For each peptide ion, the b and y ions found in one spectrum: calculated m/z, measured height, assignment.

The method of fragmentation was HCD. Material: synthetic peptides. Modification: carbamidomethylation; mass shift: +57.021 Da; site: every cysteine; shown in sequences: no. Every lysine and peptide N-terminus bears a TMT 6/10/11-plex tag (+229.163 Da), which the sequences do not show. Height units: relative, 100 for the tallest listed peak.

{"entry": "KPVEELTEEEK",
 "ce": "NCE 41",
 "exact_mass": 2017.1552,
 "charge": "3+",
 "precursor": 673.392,
 "ms2": {"294.22": [31, "b1++"], "342.74": [7, "b2++"], "376.28": [100, "y1"], "392.28": [24, "b3++"], "456.80": [57, "b4++"], "505.32": [43, "y2"], "521.32": [99, "b5++"], "577.86": [26, "b6++"], "587.43": [63, "b1"], "628.39": [8, "b7++"], "634.36": [40, "y3"], "692.91": [8, "b8++"], "757.43": [7, "b9++"], "763.40": [26, "y4"], "864.45": [25, "y5"], "912.59": [7, "b4"], "977.54": [11, "y6"], "1041.63": [7, "b5"], "1431.74": [4, "y10"]}}

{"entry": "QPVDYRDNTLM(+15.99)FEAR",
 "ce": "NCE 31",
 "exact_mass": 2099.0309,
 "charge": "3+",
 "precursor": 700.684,
 "ms2": {"120.08": [2, "imm(F)"], "175.12": [10, "y1"], "246.16": [31, "y2"], "358.23": [31, "b1"], "494.77": [2, "b6++"], "522.27": [2, "y4"], "552.29": [4, "b7++"], "554.35": [3, "b3"], "609.31": [1, "b8++"], "659.83": [2, "b9++"], "669.38": [100, "b4"], "716.34": [89, "y11++"], "782.39": [1, "y6"], "789.89": [4, "b11++"], "832.44": [2, "b5"], "863.43": [2, "b12++"], "871.91": [10, "y14++"], "927.95": [12, "b13++"], "963.47": [3, "b14++"], "997.48": [2, "y8"], "1112.50": [2, "y9"]}}

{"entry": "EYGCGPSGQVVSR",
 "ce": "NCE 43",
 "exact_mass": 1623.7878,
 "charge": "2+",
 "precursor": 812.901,
 "ms2": {"175.12": [46, "y1"], "262.15": [20, "y2"], "359.21": [100, "b1"], "361.22": [13, "y3"], "460.29": [14, "y4"], "522.28": [32, "b2"], "579.30": [17, "b3"], "645.37": [11, "y6"], "739.33": [40, "b4"], "796.35": [67, "b5"], "829.45": [14, "y8"], "886.47": [25, "y9"], "980.43": [17, "b7"], "1037.46": [10, "b8"], "1046.50": [13, "y10"], "1103.53": [25, "y11"], "1165.51": [25, "b9"], "1266.59": [36, "y12"]}}

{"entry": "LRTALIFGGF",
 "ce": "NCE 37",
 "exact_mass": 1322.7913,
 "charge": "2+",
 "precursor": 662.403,
 "ms2": {"166.09": [99, "y1"], "223.11": [68, "y2"], "280.13": [31, "y3"], "343.25": [5, "b1"], "392.77": [76, "b5++"], "427.20": [20, "y4"], "449.31": [100, "b6++"], "499.36": [6, "b2"], "522.84": [78, "b7++"], "540.28": [2, "y5"], "551.35": [86, "b8++"], "579.86": [56, "b9++"], "600.40": [3, "b3"], "671.44": [16, "b4"], "784.52": [92, "b5"], "897.61": [80, "b6"], "981.55": [6, "y9"], "1044.68": [24, "b7"], "1101.70": [19, "b8"], "1158.72": [17, "b9"]}}

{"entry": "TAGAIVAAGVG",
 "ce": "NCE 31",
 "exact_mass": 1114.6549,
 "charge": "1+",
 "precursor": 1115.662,
 "ms2": {"331.22": [12, "b1"], "402.26": [15, "b2"], "459.28": [14, "b3"], "530.31": [73, "b4"], "643.40": [100, "b5"], "742.47": [84, "b6"], "813.50": [71, "b7"], "884.54": [40, "b8"], "941.56": [34, "b9"], "1040.63": [19, "b10"]}}

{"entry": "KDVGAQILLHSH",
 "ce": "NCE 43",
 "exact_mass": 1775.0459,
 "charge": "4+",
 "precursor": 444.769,
 "ms2": {"156.08": [41, "y1"], "190.59": [4, "y3++"], "243.11": [43, "y2"], "247.13": [2, "y4++"], "294.22": [4, "b1++"], "351.73": [100, "b2++"], "380.17": [17, "y3"], "401.27": [24, "b3++"], "429.78": [97, "b4++"], "465.29": [58, "b5++"], "493.25": [8, "y4"], "529.32": [53, "b6++"], "585.87": [3, "b7++"], "587.43": [2, "b1"], "606.34": [4, "y5"], "702.46": [4, "b2"], "801.52": [1, "b3"], "858.54": [4, "b4"], "929.58": [6, "b5"], "1057.64": [2, "b6"]}}

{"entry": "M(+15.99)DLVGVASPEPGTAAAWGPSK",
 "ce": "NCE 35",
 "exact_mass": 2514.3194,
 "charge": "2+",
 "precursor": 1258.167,
 "ms2": {"376.28": [49, "y1"], "377.21": [5, "b1"], "463.31": [3, "y2"], "492.23": [22, "b2"], "560.36": [47, "y3"], "605.32": [23, "b3"], "617.38": [100, "y4"], "704.39": [21, "b4"], "761.41": [17, "b5"], "803.46": [55, "y5"], "860.47": [22, "b6"], "874.50": [36, "y6"], "931.51": [18, "b7"], "945.54": [24, "y7"], "1016.57": [17, "y8"], "1018.54": [17, "b8"], "1115.60": [6, "b9"], "1117.62": [6, "y9"], "1174.64": [3, "y10"], "1244.64": [13, "b10"], "1271.69": [57, "y11"], "1400.74": [3, "y12"], "1497.79": [30, "y13"], "1499.76": [9, "b13"], "1584.82": [14, "y14"], "1641.84": [2, "b15"], "1655.86": [11, "y15"], "1754.93": [3, "y16"], "1811.95": [8, "y17"]}}

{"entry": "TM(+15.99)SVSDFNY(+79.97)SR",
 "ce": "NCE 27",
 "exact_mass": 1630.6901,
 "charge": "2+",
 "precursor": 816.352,
 "ms2": {"175.12": [21, "y1"], "262.15": [7, "y2"], "331.22": [19, "b1"], "478.25": [11, "b2"], "505.18": [4, "y3"], "565.29": [8, "b3"], "664.35": [21, "b4"], "751.39": [8, "b5"], "766.29": [100, "y5"], "866.41": [65, "b6"], "881.32": [6, "y6"], "968.35": [15, "y7"], "1013.48": [5, "b7"], "1067.42": [4, "y8"], "1154.45": [7, "y9"], "1301.49": [3, "y10"], "1370.55": [5, "b9"], "1457.59": [5, "b10"]}}

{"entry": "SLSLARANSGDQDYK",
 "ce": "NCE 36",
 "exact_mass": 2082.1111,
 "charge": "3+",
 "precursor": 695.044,
 "ms2": {"317.20": [18, "b1"], "376.28": [40, "y1"], "429.27": [9, "b6++"], "430.29": [14, "b2"], "517.32": [16, "b3"], "521.81": [4, "b8++"], "539.34": [93, "y2"], "565.33": [2, "b9++"], "593.84": [2, "b10++"], "630.40": [25, "b4"], "651.35": [100, "b11++"], "654.37": [25, "y3"], "691.85": [2, "y10++"], "701.44": [16, "b5"], "715.38": [5, "b12++"], "727.37": [3, "y11++"], "772.90": [83, "b13++"], "782.42": [49, "y4"], "783.91": [6, "y12++"], "827.42": [9, "y13++"], "883.97": [9, "y14++"], "897.45": [8, "y5"], "954.47": [28, "y6"], "1041.51": [10, "y7"], "1155.55": [6, "y8"], "1226.59": [10, "y9"], "1301.70": [8, "b11"], "1544.79": [6, "b13"]}}

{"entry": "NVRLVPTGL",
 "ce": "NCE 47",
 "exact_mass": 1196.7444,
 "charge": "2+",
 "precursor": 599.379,
 "ms2": {"132.10": [37, "y1"], "189.12": [26, "y2"], "290.17": [34, "y3"], "344.21": [100, "b1"], "356.74": [29, "b4++"], "387.22": [50, "y4"], "406.27": [13, "b5++"], "443.28": [79, "b2"], "454.80": [8, "b6++"], "486.29": [3, "y5"], "505.32": [3, "b7++"], "599.38": [50, "y6"], "712.47": [16, "b4"], "854.55": [8, "y8"]}}

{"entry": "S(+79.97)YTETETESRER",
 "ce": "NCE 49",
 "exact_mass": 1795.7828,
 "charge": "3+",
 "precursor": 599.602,
 "ms2": {"175.12": [100, "y1"], "230.63": [2, "y3++"], "274.15": [61, "y4++"], "304.16": [28, "y2"], "338.67": [3, "y5++"], "389.20": [19, "y6++"], "397.17": [18, "b1"], "453.72": [4, "y7++"], "504.24": [9, "y8++"], "547.29": [9, "y4"], "568.76": [3, "y9++"], "619.29": [4, "y10++"], "676.34": [3, "y5"], "700.82": [3, "y11++"], "777.38": [6, "y6"], "790.32": [3, "b4"]}}

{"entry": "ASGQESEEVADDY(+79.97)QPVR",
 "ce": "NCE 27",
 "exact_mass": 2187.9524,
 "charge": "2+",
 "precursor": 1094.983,
 "ms2": {"175.12": [42, "y1"], "301.21": [34, "b1"], "371.24": [25, "y3"], "388.24": [16, "b2"], "445.26": [10, "b3"], "499.30": [8, "y4"], "573.32": [11, "b4"], "702.36": [37, "b5"], "742.33": [84, "y5"], "857.36": [100, "y6"], "918.44": [22, "b7"], "972.38": [27, "y7"], "1043.42": [44, "y8"], "1047.48": [38, "b8"], "1142.49": [25, "y9"], "1146.55": [47, "b9"], "1217.58": [14, "b10"], "1271.53": [16, "y10"], "1332.61": [74, "b11"], "1447.64": [60, "b12"], "1487.60": [31, "y12"], "1818.73": [14, "b14"], "1888.76": [11, "y16"]}}

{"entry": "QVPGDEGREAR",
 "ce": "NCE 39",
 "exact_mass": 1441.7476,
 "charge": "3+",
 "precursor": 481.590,
 "ms2": {"175.12": [16, "y1"], "246.16": [22, "y2"], "294.66": [33, "y5++"], "358.23": [42, "b1"], "359.19": [100, "y6++"], "375.20": [5, "y3"], "416.70": [12, "y7++"], "457.30": [41, "b2"], "493.74": [12, "y9++"], "534.79": [6, "b8++"], "543.27": [7, "y10++"], "588.32": [2, "y5"], "599.31": [6, "b9++"], "611.37": [5, "b4"], "634.83": [4, "b10++"], "717.36": [4, "y6"], "726.40": [24, "b5"], "855.44": [2, "b6"], "986.47": [2, "y9"]}}